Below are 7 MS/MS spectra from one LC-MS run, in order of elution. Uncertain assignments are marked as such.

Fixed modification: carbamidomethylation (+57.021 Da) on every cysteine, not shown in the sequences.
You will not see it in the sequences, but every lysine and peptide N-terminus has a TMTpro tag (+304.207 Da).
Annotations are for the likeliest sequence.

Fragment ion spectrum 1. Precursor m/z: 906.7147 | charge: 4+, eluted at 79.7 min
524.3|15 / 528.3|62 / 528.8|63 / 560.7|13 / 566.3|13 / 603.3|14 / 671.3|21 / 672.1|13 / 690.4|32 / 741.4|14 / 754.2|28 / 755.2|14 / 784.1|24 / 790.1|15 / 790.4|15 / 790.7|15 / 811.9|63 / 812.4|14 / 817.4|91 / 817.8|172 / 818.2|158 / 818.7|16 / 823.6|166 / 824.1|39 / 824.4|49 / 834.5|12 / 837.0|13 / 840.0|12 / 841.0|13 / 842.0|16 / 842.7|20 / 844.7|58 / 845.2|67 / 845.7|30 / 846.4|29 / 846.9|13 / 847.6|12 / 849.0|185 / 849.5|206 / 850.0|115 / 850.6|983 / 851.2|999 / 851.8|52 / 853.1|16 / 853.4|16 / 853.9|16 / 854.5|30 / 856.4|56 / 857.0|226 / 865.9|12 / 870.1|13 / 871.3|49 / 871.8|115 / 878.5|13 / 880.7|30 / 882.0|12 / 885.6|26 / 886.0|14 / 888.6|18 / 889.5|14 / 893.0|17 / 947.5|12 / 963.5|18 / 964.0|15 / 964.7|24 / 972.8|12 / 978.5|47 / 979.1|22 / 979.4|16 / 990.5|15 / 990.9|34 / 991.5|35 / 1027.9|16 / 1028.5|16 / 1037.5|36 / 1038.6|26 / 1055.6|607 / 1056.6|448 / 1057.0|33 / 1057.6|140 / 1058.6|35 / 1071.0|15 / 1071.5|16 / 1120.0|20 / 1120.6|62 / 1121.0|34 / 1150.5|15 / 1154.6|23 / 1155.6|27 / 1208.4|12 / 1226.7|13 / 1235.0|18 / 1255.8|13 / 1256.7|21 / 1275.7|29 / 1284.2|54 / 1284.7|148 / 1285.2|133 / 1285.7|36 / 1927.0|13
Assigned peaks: y6 = 845.2; y8 +PL = 1055.6; y9 +V = 1154.6; b4 = 690.4; b10^2+ = 849.0; b18^2+ = 1284.2; y8-18 = 1037.5; y8 isotope = 1056.6
Shortlist:
1) QIGSPCTTDKPGECVQTVPLGTYYWR as its M+2 isotope [strong]

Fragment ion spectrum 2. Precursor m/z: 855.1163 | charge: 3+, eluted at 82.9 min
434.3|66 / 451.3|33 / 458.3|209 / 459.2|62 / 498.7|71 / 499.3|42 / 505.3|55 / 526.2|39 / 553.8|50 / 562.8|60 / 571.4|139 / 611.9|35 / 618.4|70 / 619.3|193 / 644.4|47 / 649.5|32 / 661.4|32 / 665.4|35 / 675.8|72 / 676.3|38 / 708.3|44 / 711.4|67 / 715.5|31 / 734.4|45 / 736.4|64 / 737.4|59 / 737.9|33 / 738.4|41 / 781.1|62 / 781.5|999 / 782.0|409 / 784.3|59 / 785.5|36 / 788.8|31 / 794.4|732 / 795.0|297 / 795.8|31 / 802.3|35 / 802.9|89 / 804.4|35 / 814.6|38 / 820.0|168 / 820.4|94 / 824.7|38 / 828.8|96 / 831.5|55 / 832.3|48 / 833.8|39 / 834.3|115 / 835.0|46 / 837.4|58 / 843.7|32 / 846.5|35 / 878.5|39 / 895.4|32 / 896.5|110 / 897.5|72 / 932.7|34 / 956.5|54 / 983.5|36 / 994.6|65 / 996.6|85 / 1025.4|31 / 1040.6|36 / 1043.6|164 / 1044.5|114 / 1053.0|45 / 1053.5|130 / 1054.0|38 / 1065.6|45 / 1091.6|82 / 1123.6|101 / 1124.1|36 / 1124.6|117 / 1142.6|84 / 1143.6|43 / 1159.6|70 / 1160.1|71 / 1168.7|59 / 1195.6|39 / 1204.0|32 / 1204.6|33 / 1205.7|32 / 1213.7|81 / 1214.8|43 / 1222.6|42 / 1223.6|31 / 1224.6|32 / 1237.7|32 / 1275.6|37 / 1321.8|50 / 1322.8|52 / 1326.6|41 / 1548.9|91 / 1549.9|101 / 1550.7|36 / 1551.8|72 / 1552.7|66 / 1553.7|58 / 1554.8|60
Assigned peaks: y4 = 526.2; y8 = 956.5; y9 +S = 1043.6; y10 +V = 1142.6; y11 +A = 1213.7; y12 +L = 1326.6; y15^2+ +TQL = 835.0; b3 +FVN = 665.4; b5 +DD = 895.4; b6 +T = 996.6; b7 +Q = 1124.6; b8 +L = 1237.7; b8^2+ = 619.3; y14-18 = 1549.9; y9 isotope = 1044.5; y10 isotope = 1143.6; y11 isotope = 1214.8; y14-18 isotope = 1550.7
Shortlist:
1) FVNDDTQLLAVSN[Deamidated]DSIHTLR [moderate]

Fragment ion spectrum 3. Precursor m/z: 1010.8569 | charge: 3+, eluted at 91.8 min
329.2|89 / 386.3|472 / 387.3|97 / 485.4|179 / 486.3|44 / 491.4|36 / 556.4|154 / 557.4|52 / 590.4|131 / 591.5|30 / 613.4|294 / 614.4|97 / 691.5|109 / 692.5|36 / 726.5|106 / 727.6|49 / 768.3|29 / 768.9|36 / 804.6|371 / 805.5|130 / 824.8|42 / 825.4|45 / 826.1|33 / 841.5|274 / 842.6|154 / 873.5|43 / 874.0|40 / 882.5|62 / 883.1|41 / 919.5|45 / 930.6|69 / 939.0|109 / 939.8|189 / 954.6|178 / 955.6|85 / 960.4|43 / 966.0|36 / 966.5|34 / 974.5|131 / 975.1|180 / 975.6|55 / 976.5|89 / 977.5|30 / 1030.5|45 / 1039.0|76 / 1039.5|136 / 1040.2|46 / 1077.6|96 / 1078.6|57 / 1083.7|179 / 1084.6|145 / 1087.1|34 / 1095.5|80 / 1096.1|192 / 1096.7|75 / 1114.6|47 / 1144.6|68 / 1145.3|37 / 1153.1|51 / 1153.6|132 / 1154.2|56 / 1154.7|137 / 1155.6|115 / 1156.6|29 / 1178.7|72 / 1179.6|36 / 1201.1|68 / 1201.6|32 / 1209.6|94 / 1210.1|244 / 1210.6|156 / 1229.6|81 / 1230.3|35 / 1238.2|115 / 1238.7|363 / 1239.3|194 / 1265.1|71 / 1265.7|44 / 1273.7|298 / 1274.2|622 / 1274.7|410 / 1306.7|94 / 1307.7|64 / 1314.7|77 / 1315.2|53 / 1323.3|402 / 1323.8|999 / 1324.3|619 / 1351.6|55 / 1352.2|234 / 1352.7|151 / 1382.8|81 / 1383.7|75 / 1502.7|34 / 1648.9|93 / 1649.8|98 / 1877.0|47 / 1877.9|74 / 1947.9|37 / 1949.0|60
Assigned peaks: y3 +PGR = 329.2; y4 +G = 386.3; y5 +V = 485.4; y6 +A = 556.4; y7 +G = 613.4; y8 +L = 726.5; y9 +D = 841.5; y10 +L = 954.6; y11 +E = 1083.7; y12 +A = 1154.7; y14 +DL = 1382.8; b2 +AD = 491.4; b3 +V = 590.4; b4 +T = 691.5; b5 +L = 804.6; b6 +N[Deamidated] = 919.5; b7 +G = 976.5; b8 +T = 1077.6; b9 +T = 1178.7; b10 +Q = 1306.7; b13 +NDI = 1648.9; b14^2+ +D = 882.5; b15 +L = 1877.0; b15^2+ = 939.0; b16 +A = 1947.9; b16^2+ = 974.5; b17^2+ +E = 1039.0; b18^2+ +L = 1095.5; b19^2+ +D = 1153.1; b20^2+ +L = 1210.1; b21^2+ +G = 1238.2; b22^2+ +A = 1273.7; b23^2+ +V = 1323.3; b24^2+ +G = 1352.2; b14-18^2+ = 873.5; y4 isotope = 387.3; y5 isotope = 486.3; y6 isotope = 557.4; b3 isotope = 591.5; y7 isotope = 614.4; b4 isotope = 692.5; y8 isotope = 727.6; b5 isotope = 805.5; y9 isotope = 842.6; y10 isotope = 955.6; b8 isotope = 1078.6; y11 isotope = 1084.6; y12 isotope = 1155.6; b9 isotope = 1179.6; b10 isotope = 1307.7; y14 isotope = 1383.7; b13 isotope = 1649.8
Shortlist:
1) ADVTLN[Deamidated]GTTQNDIDLAELDLGAVGPGR [strong]

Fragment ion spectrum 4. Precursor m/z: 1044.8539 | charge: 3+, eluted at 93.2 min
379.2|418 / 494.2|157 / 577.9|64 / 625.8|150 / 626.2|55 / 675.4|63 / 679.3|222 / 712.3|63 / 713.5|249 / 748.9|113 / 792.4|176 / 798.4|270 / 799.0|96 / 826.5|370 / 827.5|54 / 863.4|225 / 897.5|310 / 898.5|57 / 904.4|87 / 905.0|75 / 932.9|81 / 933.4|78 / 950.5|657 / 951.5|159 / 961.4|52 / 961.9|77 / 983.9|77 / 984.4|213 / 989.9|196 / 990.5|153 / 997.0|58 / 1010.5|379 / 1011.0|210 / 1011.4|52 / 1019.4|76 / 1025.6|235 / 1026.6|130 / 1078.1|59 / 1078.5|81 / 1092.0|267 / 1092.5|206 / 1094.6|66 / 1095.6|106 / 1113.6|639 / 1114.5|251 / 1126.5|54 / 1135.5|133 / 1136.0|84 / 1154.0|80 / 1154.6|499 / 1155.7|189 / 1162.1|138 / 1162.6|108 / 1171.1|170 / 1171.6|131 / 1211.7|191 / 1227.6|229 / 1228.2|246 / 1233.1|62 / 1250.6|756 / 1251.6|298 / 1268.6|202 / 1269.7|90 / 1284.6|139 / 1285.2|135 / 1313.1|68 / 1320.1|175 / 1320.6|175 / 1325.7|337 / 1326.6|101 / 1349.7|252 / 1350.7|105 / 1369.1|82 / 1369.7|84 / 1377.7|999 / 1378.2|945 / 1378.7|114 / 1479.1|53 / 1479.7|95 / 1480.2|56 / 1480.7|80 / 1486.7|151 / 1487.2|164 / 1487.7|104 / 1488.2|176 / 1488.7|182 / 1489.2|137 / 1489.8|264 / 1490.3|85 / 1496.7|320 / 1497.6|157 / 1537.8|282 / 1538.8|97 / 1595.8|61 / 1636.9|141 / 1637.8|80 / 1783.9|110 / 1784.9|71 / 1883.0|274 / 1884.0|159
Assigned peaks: y3 +GFR = 379.2; y4 +N[Deamidated] = 494.2; y6 +NA = 679.3; y7 +I = 792.4; y8 +A = 863.4; y9 +S = 950.5; y10 +Y = 1113.6; y11 +H = 1250.6; y11^2+ = 625.8; y12 +V = 1349.7; y12^2+ = 675.4; y13 +F = 1496.7; y13^2+ = 748.9; y14 +V = 1595.8; y14^2+ = 798.4; y16^2+ +PD = 904.4; y17^2+ +G = 932.9; y18^2+ +G = 961.4; y19^2+ +G = 989.9; y22^2+ +AQE = 1154.0; b4 = 713.5; b5 +I = 826.5; b6 +A = 897.5; b7 +Q = 1025.6; b8 +E = 1154.6; b8^2+ = 577.9; b9 +G = 1211.7; b10 +G = 1268.6; b11 +G = 1325.7; b13 +PD = 1537.8; b14 +V = 1636.9; b15 +F = 1783.9; b16 +V = 1883.0; b17^2+ +H = 1010.5; b18^2+ +Y = 1092.0; b19^2+ +S = 1135.5; b20^2+ +A = 1171.1; b21^2+ +I = 1227.6; b23^2+ +NA = 1320.6; b24^2+ +N[Deamidated] = 1377.7; y10-18 = 1095.6; b20-18^2+ = 1162.1; b5 isotope = 827.5; b6 isotope = 898.5; y9 isotope = 951.5; b7 isotope = 1026.6; y10 isotope = 1114.5; b8 isotope = 1155.7; y11 isotope = 1251.6; b10 isotope = 1269.7; b11 isotope = 1326.6; y12 isotope = 1350.7; y13 isotope = 1497.6; b13 isotope = 1538.8; b14 isotope = 1637.8; b15 isotope = 1784.9; b16 isotope = 1884.0
Shortlist:
1) GFGFIAQEGGGPDVFVHYSAINAN[Deamidated]GFR [very strong]

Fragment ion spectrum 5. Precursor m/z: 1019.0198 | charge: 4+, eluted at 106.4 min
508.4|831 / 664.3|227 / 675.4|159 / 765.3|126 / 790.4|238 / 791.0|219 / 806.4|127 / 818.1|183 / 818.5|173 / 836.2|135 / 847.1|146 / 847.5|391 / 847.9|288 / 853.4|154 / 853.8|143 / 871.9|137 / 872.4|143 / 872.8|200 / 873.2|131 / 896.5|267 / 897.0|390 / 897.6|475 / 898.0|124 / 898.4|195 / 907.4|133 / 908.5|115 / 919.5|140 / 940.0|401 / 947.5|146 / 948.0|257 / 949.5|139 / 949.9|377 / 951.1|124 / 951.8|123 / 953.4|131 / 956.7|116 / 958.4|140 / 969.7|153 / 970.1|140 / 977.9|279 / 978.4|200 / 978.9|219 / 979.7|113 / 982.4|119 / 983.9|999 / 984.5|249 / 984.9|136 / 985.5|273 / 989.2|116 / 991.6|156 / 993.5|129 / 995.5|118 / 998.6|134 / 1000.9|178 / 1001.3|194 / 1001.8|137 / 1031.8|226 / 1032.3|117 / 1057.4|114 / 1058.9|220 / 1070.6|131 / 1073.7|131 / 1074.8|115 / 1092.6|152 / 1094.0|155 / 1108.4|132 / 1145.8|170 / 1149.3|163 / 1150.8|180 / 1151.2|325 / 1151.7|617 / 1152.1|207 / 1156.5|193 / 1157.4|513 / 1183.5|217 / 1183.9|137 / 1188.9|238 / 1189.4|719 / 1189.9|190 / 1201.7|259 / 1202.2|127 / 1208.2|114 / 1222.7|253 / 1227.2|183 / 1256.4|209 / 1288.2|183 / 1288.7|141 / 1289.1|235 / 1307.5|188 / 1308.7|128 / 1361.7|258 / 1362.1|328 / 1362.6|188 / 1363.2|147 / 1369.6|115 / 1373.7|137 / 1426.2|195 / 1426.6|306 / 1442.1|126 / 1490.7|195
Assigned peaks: y2 +GK = 508.4; y15^2+ = 1151.2; y16^2+ +T = 1201.7; b5 = 806.4; b6 +L = 919.5; b9 +DGM = 1222.7; b19^2+ = 1288.2; b20^2+ +F = 1362.1; b21^2+ +E = 1426.6
Shortlist:
1) DTIDGLDGMGDYLTNAADKFEQIDDELGK as its M+1 isotope [weak]
2) DTIDGLDGMGDYLTN[Deamidated]AADKFEQIDDELGK [very weak]

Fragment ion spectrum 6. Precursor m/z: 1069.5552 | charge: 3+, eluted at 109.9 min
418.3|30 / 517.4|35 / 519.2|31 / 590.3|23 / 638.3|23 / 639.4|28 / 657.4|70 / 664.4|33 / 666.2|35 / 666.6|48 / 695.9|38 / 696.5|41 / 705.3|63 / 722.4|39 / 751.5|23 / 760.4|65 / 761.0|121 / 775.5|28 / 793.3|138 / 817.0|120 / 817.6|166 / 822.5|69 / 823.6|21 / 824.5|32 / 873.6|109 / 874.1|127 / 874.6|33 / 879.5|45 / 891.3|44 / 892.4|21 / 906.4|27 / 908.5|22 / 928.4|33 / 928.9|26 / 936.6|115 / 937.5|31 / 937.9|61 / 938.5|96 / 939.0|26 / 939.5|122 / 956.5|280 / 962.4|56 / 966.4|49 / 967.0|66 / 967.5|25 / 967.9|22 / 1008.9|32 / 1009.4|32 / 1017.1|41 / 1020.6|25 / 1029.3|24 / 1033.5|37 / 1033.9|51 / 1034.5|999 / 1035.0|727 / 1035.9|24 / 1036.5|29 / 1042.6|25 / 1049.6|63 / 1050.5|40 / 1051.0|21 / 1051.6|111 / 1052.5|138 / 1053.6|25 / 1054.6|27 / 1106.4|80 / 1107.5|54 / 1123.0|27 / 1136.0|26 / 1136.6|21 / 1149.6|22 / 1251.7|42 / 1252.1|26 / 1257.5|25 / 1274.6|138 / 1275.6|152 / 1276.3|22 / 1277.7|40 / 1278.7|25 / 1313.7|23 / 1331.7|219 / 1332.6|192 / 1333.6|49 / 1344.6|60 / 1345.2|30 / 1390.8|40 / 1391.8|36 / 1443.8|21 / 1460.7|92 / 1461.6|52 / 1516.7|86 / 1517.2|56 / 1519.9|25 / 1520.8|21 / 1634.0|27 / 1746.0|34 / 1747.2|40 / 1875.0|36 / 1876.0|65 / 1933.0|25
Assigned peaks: y5 = 519.2; y6 +A = 590.3; y7 +D = 705.3; y9 +AW = 962.4; y10 +S = 1049.6; y11 +G = 1106.4; y13 +PA = 1274.6; y14 +G = 1331.7; y15 +E = 1460.7; y27^2+ = 1345.2; b1 +I = 418.3; b2 +V = 517.4; b3 +F = 664.4; b4 +S = 751.5; b5 +A = 822.5; b6 +G = 879.5; b7 +G = 936.6; b8 +P = 1033.5; b10 +PF = 1277.7; b11 +I = 1390.8; b12 +E = 1519.9; b13^2+ +L = 817.0; b14 +I = 1746.0; b14^2+ = 873.6; b15 +E = 1875.0; b15^2+ = 938.5; b28^2+ = 1516.7; b5 isotope = 823.6; b7 isotope = 937.5; y10 isotope = 1050.5; y11 isotope = 1107.5; b10 isotope = 1278.7; y14 isotope = 1332.6; b11 isotope = 1391.8; y15 isotope = 1461.6; b12 isotope = 1520.8; b14 isotope = 1747.2
Shortlist:
1) IVFSAGGPPFIELIEGPAGSAWDASEGAR as its M+1 isotope [very strong]

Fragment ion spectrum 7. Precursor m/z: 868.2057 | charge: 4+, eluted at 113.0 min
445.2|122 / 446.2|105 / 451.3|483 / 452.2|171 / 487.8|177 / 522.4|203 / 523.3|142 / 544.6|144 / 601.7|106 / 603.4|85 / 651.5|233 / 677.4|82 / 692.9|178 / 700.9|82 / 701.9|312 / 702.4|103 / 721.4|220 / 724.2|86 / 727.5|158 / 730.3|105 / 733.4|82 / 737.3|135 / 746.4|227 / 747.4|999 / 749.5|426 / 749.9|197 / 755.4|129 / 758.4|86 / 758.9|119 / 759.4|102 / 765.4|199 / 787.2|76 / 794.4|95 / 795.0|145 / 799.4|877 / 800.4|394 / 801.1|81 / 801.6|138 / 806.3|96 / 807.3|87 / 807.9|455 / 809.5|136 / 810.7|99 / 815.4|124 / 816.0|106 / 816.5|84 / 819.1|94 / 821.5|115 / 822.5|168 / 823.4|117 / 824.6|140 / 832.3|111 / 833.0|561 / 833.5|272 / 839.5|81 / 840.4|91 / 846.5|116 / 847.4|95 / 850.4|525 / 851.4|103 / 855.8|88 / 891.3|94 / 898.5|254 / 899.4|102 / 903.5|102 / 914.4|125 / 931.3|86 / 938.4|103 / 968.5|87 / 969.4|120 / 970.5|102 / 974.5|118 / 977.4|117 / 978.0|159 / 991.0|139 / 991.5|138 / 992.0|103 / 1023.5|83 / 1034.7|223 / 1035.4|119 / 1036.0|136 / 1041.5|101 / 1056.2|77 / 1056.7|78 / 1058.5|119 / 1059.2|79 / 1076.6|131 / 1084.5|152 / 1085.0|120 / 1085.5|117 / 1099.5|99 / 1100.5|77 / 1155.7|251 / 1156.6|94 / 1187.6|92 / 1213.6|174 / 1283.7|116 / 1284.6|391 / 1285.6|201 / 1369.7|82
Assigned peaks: y5 = 445.2; y8 +ADA = 702.4; y9 +P = 799.4; y10 +V = 898.5; y11 +A = 969.4; y23^2+ = 1084.5; b4 = 733.4; b5 +L = 846.5; b6 +G = 903.5; b7 +A = 974.5; y27^2+ or b10-18 = 1283.7; y9 isotope = 800.4; y10 isotope = 899.4
Shortlist:
1) LDEALGALDVTLDDADLAAIEAAVPADAAAGAR as its M+1 isotope [strong]

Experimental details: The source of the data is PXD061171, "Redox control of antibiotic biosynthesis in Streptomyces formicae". Sample source (organism): Streptomyces formicae. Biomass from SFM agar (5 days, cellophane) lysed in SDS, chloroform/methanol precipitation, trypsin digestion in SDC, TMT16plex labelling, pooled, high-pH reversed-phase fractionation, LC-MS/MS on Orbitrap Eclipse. Conditions of this sample: material: whole-cell biomass; medium: SFM agar; time: 5 days growth. The enzyme used for digestion was trypsin. Spectra from Orbitrap Eclipse, fragmentation method CID. Fragments were measured at unit resolution, so match them within 0.5 m/z.